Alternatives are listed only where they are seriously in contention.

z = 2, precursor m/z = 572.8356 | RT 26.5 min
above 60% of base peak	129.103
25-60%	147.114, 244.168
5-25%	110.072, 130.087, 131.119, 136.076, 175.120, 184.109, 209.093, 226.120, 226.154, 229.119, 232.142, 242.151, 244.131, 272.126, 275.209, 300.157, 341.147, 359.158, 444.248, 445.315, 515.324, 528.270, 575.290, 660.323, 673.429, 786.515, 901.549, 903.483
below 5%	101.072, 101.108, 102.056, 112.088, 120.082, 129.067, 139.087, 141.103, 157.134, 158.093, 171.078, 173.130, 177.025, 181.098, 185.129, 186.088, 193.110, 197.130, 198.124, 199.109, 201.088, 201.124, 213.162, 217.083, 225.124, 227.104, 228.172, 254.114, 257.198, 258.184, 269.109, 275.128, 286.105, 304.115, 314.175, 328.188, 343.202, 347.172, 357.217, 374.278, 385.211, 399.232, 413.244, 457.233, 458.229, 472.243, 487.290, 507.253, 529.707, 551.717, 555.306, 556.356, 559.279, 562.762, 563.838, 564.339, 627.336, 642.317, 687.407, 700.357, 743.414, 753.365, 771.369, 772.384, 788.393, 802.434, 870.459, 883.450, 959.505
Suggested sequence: DKDIVEAVKK, probability 99%
Monoisotopic mass: 1143.6499 Da | Mass error: +5.9 ppm | Explained intensity: 53% | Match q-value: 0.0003 | Precursor neutral mass: 1143.657 Da
Assigned peaks:
imm K	101.108
imm E	102.056
y(1)-H2O	129.103
y(1)-NH3	130.087
y(1)	147.114
b(2)-H2O	226.120
b(2)-NH3	227.104
b(2)	244.131
y(2)-H2O	257.198
y(2)-NH3	258.184
y(2)	275.209
internal VEA	300.157
internal DIV	328.188
b(3)-H2O	341.147
internal KDI	357.217
b(3)	359.158
y(3)	374.278
internal IVEA	413.244
a(4)	444.248
y(4)	445.315
internal DIVE	457.233
b(4)	472.243
y(9)++	515.324
y(5)-H2O	556.356
p-H2O++	563.838
p-H2O++ 13C	564.339
y(6)	673.429
b(6)	700.357
y(7)	786.515
b(8)	870.459
y(8)	901.549
Probably mixed in: LQTDSIKDPK (2+, m/z 572.82): b(2) 242.151, y(2) 244.168, b(3) 343.202, b(4) 458.229, y(4) 487.290, y(6) 687.407, y(7) 802.434, y(8) 903.483

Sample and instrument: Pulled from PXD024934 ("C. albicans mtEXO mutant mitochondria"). The sample was prepared from Candida albicans. The sample: material: isolated mitochondria; extract: FASP trypsin digest. The protease used was trypsin. Instrument: LTQ Orbitrap Elite, HCD.